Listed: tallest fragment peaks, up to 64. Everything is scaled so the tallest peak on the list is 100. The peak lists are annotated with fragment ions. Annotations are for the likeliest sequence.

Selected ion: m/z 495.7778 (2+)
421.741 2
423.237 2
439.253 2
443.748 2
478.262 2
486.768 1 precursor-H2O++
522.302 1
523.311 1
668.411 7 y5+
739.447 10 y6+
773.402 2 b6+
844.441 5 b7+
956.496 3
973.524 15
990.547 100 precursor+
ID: NHAHK[+86.0368]VAK
Estimated confidence: strong, 90%
Modified residues: hydroxyisobutyrylation on K5
Mass error: +0.4 ppm
Intensity explained: 81%
Backbone bonds with an ion: 4 of 7
Protein match: Delta-1-pyrroline-5-carboxylate dehydrogenase, mitochondrial (Aldh4a1, Q8CHT0)
Species: Mus musculus
Observed mass: 989.541 Da
Order not fixed by the main ion series: N1-H2, H4-V6

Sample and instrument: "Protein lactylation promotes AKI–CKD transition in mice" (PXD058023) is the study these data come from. Origin (species): Mus musculus. Conditions of this sample: material: kidney. Protease: trypsin. Measured on timsTOF Pro. Charge deconvolution was applied to those fragments whose charge was readable.